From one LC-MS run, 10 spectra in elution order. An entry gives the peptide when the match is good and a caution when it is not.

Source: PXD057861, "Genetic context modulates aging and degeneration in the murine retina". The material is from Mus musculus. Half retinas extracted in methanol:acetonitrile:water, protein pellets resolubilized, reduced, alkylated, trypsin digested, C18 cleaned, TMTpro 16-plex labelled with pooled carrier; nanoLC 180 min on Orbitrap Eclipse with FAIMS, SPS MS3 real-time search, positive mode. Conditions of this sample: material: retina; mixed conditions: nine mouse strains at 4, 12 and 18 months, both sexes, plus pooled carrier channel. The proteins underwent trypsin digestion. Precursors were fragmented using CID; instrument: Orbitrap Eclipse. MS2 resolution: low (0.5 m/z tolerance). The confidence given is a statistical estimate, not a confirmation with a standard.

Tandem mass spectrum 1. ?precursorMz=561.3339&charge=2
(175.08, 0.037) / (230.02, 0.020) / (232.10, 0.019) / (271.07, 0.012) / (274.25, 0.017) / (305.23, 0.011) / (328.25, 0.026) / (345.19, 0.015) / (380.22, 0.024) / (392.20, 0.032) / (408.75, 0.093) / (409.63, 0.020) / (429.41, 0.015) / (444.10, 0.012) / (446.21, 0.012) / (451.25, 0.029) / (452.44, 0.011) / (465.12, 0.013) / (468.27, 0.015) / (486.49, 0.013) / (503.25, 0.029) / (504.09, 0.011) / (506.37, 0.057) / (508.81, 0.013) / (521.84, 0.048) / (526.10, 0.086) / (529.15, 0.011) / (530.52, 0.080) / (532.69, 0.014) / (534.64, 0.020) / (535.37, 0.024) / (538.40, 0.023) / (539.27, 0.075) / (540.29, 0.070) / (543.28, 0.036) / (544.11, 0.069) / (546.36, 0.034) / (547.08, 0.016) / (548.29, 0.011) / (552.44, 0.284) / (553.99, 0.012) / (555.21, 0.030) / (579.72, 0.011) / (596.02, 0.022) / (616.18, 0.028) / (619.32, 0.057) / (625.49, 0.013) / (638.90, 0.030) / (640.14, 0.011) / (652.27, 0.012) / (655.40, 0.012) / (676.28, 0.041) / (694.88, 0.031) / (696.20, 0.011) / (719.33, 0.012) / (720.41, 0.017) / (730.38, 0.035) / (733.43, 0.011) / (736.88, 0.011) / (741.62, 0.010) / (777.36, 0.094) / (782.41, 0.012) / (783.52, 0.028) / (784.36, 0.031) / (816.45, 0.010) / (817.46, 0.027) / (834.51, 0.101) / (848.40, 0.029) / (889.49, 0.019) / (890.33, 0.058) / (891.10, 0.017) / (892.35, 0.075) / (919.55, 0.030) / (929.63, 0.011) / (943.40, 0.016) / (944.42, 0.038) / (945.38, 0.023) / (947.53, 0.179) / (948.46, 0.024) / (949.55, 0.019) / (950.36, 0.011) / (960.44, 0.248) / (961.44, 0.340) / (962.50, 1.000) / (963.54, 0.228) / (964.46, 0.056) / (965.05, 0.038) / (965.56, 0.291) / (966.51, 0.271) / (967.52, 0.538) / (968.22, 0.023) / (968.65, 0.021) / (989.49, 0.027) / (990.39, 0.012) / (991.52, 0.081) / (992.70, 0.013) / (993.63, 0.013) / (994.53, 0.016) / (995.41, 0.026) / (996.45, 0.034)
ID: [TMTpro]-SNLGTGLR
P(correct): 0.90
Precursor mass error: +0.7 ppm | Matched intensity: 18% | Cleavages seen: 7 of 7
Assignments: [(175.08, "y1"), (328.25, "y3-NH3"), (392.20, "b1"), (503.25, "y5"), (504.09, "y5 isotope"), (506.37, "b2"), (552.44, "parent-H2O^2+"), (619.32, "b3"), (676.28, "b4"), (730.38, "y7"), (777.36, "b5"), (817.46, "b6-NH3"), (834.51, "b6"), (919.55, "a7"), (947.53, "b7"), (948.46, "b7 isotope")]

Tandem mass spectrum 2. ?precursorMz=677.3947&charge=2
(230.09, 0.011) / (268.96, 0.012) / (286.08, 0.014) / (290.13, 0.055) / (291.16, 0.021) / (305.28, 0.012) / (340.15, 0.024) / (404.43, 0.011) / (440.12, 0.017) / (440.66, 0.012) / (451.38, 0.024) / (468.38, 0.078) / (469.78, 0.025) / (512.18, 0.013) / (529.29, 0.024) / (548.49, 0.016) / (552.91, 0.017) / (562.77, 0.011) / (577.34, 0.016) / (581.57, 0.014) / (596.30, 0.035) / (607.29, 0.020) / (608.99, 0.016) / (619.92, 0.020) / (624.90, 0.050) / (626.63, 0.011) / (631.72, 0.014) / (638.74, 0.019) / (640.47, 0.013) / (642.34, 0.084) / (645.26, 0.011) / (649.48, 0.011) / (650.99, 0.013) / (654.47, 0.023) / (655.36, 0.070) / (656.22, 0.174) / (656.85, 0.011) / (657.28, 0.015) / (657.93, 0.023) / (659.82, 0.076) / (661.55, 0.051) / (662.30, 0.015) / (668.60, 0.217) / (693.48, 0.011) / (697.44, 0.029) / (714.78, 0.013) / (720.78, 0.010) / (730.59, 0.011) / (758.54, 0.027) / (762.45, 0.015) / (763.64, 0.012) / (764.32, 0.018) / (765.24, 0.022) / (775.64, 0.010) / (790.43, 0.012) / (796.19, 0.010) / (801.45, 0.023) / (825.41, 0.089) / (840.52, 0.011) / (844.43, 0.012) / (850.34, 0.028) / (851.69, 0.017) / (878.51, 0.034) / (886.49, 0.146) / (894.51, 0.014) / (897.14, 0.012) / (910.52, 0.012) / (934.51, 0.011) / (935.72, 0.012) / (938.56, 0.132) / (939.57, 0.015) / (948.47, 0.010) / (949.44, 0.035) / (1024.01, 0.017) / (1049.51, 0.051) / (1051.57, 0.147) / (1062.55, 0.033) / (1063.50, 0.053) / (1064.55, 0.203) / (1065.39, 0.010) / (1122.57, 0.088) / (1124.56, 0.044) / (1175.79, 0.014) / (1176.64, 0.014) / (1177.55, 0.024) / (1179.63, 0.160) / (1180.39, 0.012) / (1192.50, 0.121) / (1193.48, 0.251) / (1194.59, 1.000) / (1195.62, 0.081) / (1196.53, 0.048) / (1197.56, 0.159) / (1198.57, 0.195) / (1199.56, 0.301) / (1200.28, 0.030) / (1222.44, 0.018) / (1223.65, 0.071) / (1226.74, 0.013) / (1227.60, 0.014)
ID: [TMTpro]-YQTQLIQR
P(correct): 0.99
Precursor mass error: +0.9 ppm | Matched intensity: 20% | Cleavages seen: 7 of 7
Assignments: [(468.38, "b1"), (529.29, "y4"), (596.30, "b2"), (668.60, "parent-H2O^2+"), (697.44, "b3"), (758.54, "y6"), (825.41, "b4"), (886.49, "y7"), (938.56, "b5"), (939.57, "b5 isotope"), (1051.57, "b6"), (1179.63, "b7")]

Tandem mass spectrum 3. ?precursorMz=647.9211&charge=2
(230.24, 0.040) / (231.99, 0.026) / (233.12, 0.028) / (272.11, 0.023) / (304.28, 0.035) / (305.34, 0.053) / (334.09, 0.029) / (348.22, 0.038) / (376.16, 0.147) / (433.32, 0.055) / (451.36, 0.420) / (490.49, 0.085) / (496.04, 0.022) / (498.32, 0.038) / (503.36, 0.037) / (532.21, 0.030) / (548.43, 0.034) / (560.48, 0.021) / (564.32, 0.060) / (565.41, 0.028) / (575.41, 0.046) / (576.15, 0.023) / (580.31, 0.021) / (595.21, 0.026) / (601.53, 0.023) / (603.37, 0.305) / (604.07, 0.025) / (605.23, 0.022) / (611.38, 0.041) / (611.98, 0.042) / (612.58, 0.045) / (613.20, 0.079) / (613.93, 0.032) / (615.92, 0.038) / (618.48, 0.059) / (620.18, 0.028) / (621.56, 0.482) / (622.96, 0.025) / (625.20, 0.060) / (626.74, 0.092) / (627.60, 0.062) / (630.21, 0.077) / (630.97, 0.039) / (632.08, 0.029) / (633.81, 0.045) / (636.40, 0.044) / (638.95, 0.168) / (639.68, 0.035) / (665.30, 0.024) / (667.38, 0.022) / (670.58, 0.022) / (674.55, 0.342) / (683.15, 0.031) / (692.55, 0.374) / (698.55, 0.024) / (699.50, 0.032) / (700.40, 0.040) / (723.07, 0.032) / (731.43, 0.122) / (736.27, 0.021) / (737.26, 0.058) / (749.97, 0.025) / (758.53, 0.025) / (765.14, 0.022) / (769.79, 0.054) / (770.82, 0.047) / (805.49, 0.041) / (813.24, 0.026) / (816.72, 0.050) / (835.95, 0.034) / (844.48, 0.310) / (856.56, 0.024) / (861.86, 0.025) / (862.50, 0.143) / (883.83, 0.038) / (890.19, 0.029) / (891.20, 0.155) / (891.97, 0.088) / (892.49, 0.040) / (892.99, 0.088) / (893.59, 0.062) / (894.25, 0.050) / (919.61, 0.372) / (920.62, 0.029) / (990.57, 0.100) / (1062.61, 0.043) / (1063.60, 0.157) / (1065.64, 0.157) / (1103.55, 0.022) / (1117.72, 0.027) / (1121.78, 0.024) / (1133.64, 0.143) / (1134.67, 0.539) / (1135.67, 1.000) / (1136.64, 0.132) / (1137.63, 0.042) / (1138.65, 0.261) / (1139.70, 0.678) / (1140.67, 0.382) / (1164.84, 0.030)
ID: [TMTpro]-AGGIAGLK[TMTpro]
P(correct): 0.99
Precursor mass error: +0.8 ppm | Matched intensity: 35% | Cleavages seen: 7 of 7
Assignments: [(348.22, "a1"), (376.16, "b1"), (451.36, "y1"), (490.49, "b3"), (564.32, "y2"), (565.41, "y2 isotope"), (603.37, "b4 or y3-H2O"), (621.56, "y3"), (638.95, "parent-H2O^2+"), (674.55, "b5"), (692.55, "y4"), (731.43, "b6"), (805.49, "y5"), (844.48, "b7"), (862.50, "y6"), (919.61, "y7"), (920.62, "y7 isotope")]

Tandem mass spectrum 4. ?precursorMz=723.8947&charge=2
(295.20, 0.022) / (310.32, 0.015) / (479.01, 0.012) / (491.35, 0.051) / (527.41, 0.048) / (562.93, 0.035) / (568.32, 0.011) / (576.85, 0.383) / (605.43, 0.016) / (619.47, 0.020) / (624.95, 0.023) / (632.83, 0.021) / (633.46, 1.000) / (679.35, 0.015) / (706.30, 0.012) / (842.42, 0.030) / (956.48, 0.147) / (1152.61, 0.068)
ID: [TMTpro]-SSSIYNPVIY
P(correct): 0.90
Precursor mass error: +1.5 ppm | Matched intensity: 17% | Cleavages seen: 4 of 9
Assignments: [(295.20, "y2"), (491.35, "y4"), (679.35, "b4"), (842.42, "b5"), (956.48, "b6"), (1152.61, "b8")]

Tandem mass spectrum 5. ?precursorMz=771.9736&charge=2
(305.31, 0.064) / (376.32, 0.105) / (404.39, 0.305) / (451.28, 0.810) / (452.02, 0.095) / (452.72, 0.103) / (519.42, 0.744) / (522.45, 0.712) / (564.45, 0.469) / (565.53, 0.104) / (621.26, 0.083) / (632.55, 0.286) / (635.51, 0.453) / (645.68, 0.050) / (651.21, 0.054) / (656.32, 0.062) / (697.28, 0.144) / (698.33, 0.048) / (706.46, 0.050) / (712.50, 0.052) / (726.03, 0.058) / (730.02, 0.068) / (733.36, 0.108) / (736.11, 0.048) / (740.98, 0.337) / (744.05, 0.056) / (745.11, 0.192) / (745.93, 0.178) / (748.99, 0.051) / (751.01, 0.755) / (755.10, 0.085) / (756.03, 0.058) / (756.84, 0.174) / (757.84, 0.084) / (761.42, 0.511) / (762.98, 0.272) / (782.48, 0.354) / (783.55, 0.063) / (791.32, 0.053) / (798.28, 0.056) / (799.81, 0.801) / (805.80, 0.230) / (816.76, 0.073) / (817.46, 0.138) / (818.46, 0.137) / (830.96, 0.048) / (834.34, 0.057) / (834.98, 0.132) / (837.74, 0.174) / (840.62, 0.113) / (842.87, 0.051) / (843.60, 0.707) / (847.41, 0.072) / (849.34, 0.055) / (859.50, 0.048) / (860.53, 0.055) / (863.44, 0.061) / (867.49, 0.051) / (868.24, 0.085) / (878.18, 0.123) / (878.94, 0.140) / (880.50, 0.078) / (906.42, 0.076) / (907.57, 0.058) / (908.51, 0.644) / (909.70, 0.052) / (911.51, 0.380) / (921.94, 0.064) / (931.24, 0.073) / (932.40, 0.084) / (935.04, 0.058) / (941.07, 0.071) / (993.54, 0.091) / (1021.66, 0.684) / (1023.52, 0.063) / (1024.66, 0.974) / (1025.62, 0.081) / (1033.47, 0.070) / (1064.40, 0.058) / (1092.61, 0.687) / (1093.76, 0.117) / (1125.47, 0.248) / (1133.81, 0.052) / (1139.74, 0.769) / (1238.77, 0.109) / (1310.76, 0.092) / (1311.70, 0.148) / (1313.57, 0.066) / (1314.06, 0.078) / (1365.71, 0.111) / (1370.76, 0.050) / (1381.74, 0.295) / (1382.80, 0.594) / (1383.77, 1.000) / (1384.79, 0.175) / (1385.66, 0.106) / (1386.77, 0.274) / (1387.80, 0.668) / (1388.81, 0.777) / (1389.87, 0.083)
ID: [TMTpro]-VDLEFLAK[TMTpro]
P(correct): 0.99
Precursor mass error: +0.8 ppm | Matched intensity: 41% | Cleavages seen: 7 of 7
Assignments: [(376.32, "a1"), (404.39, "b1"), (451.28, "y1"), (519.42, "b2"), (522.45, "y2"), (632.55, "b3"), (635.51, "y3"), (761.42, "b4"), (762.98, "parent-H2O^2+"), (782.48, "y4"), (783.55, "y4 isotope"), (908.51, "b5"), (909.70, "b5 isotope"), (911.51, "y5"), (1021.66, "b6"), (1024.66, "y6"), (1025.62, "y6 isotope"), (1092.61, "b7"), (1093.76, "b7 isotope"), (1139.74, "y7")]

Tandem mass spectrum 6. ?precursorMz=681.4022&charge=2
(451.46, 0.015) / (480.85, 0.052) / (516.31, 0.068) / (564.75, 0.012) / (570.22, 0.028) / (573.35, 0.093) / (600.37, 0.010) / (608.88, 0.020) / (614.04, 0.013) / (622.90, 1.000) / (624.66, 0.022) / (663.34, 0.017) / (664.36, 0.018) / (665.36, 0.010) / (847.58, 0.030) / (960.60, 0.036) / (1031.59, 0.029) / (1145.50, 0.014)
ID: [TMTpro]-VSVEQIANVV
P(correct): 0.90
Precursor mass error: +0.9 ppm | Matched intensity: 13% | Cleavages seen: 3 of 9
Assignments: [(573.35, "b3-NH3"), (847.58, "b5"), (960.60, "b6"), (1031.59, "b7")]

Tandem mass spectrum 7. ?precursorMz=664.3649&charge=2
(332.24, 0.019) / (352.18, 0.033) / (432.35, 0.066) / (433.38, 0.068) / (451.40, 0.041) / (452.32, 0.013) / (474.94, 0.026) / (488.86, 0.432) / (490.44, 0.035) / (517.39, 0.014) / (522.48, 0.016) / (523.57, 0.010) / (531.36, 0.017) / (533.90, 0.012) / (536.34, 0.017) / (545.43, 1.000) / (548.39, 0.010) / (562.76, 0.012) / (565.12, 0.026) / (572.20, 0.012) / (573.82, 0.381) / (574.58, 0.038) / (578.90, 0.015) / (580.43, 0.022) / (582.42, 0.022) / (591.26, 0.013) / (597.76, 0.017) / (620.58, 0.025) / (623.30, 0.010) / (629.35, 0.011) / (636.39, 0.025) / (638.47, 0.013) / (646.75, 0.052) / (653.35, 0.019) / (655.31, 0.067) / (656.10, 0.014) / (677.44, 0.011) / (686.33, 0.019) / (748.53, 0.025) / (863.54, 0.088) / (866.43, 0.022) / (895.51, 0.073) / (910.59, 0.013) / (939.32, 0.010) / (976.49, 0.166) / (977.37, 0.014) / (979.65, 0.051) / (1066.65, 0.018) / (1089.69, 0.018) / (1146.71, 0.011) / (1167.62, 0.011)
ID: [TMTpro]-QPFADLIGY
P(correct): 0.90
Precursor mass error: +0.6 ppm | Matched intensity: 15% | Cleavages seen: 4 of 8
Assignments: [(352.18, "y3"), (433.38, "b1"), (580.43, "y5"), (748.53, "b4"), (863.54, "b5"), (895.51, "y8"), (976.49, "b6"), (977.37, "b6 isotope")]

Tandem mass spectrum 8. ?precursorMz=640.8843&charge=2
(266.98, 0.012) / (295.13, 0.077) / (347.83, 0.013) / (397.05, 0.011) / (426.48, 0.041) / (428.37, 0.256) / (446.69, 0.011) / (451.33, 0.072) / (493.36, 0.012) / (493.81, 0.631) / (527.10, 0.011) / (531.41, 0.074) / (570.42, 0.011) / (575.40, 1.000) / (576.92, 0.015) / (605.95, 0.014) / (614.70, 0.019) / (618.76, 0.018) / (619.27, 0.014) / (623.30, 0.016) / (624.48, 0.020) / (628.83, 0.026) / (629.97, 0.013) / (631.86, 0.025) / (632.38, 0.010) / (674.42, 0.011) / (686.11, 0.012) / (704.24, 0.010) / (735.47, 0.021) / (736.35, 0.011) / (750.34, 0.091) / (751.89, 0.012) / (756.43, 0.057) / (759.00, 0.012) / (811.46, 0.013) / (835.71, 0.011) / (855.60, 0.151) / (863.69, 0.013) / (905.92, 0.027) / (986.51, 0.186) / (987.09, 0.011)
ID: [TMTpro]-LLPQVMYL
P(correct): 0.99
Precursor mass error: +0.4 ppm | Matched intensity: 23% | Cleavages seen: 4 of 7
Assignments: [(295.13, "y2"), (426.48, "y3"), (531.41, "b2"), (631.86, "parent-H2O^2+"), (750.34, "y6"), (756.43, "b4"), (855.60, "b5"), (986.51, "b6")]

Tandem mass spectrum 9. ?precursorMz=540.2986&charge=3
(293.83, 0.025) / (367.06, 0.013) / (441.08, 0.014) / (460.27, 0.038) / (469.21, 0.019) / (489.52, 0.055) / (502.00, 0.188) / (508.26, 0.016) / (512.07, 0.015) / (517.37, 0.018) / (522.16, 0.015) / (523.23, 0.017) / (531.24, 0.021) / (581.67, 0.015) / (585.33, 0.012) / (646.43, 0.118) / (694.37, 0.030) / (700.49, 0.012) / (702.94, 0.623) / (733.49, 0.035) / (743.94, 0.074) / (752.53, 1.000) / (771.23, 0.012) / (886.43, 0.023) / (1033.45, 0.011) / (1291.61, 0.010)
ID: [TMTpro]-ALPFWNEEIVP
P(correct): 0.90
Precursor mass error: +0.8 ppm | Matched intensity: 78% | Cleavages seen: 6 of 10
Assignments: [(460.27, "b5^2+"), (489.52, "b2"), (646.43, "b8^2+"), (702.94, "b9^2+"), (733.49, "b4"), (752.53, "b10^2+"), (886.43, "y7"), (1291.61, "b8")]

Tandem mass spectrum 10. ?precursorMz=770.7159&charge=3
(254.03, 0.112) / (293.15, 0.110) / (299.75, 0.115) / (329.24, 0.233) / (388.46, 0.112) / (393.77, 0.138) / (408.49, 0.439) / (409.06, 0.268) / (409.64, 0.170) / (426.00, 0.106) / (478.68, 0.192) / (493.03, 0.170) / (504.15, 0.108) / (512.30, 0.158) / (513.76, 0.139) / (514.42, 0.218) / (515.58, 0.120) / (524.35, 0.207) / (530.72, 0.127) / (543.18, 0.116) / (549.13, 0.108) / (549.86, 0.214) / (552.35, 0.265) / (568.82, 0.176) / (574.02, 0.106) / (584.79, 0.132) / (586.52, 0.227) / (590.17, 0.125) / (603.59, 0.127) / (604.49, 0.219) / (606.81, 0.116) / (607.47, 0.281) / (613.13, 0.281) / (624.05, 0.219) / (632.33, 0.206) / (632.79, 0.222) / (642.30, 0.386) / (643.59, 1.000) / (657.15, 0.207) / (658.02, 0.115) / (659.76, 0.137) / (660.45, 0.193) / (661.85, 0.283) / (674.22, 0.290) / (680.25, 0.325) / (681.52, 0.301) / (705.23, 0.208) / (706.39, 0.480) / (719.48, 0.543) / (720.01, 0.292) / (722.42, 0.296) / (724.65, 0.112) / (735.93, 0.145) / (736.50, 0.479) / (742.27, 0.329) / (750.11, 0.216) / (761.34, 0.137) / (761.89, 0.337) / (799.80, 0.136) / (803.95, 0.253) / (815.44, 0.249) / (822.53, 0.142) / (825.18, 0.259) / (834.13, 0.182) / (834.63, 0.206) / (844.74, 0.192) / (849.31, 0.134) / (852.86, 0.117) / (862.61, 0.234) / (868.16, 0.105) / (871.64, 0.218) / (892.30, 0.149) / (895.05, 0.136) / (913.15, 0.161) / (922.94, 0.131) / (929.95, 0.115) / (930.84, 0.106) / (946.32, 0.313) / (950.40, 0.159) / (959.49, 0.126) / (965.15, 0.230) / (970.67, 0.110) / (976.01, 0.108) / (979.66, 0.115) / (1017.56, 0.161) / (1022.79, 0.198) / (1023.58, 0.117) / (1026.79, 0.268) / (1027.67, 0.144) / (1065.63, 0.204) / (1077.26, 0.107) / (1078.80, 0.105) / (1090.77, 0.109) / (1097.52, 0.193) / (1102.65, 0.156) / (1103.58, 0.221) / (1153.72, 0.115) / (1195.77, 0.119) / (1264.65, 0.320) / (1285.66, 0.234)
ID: [TMTpro]-NNWPPLPSNFPVGPC[Carbamidomethyl]FY
P(correct): 0.80
Assignments: [(329.24, "y2"), (586.52, "y4"), (643.59, "y5"), (719.48, "b3"), (736.50, "b10^2+"), (742.27, "y6"), (834.63, "b12^2+"), (1026.79, "b6"), (1027.67, "b6 isotope")]